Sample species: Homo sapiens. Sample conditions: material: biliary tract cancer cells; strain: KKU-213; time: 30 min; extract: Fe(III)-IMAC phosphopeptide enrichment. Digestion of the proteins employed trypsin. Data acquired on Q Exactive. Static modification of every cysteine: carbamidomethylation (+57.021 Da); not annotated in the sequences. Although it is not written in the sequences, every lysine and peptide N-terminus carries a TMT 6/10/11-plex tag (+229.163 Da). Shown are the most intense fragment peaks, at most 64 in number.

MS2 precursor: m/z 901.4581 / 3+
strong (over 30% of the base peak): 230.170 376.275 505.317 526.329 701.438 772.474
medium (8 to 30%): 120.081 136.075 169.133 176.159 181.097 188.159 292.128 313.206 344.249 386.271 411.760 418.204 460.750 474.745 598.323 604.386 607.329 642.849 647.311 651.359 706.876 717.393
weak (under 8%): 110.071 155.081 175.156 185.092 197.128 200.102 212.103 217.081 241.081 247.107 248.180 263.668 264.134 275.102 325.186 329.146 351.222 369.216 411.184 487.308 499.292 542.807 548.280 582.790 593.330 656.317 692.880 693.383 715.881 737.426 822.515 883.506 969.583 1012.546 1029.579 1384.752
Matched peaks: 376.28 [y1 +K], 505.32 [y2 +E], 604.39 [y3 +V], 701.44 [y4 +P], 351.22 [y4^2], 772.47 [y5 +A], 1029.58 [y7 +QE], 386.27 [b1 +R], 418.20 [b5^2], 474.75 [b6^2 +L], 548.28 [b7^2 +F], 656.32 [b9^2 +SE], 487.31 [y2-H2O], 883.51 [y6-H2O], 1012.55 [y7-NH3], 526.33 [b3-H3PO4], 263.67 [b3-H3PO4^2], 737.43 [b5-H3PO4], 369.22 [b5-H3PO4^2], 499.29 [b7-H3PO4^2], 542.81 [b8-H3PO4^2], 582.79 [b8-H2O^2], 607.33 [b9-H3PO4^2], 647.31 [b9-H2O^2], 642.85 [b10-H3PO4^2], 706.88 [b11-H3PO4^2], 169.13 [int. PV-CO], 197.13 [int. PV], 200.10 [int. AQ], 212.10 [int. PN], 217.08 [int. SE], 264.13 [int. QY-CO], 292.13 [int. QY], 325.19 [int. PNL], 329.15 [int. EAQ], 120.08 [Imm-F], 136.08 [Imm-Y], 230.17 [cleaved tag]
ID: RAS(ph)PNLFSEAQYQEAPVEK - 0.99
Modified residues: phosphorylation on S3
Molecular formula: C111[13C]8H187N28[15N]2O39P
Theoretical neutral mass: 2701.3518 Da
Cleavages seen: 11 of 18
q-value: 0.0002
Organism: Homo sapiens
Neutral mass: 2701.352 Da
Order not shown by the fragments: A2-N5, S8-E9, A10-Y12, Q13-E14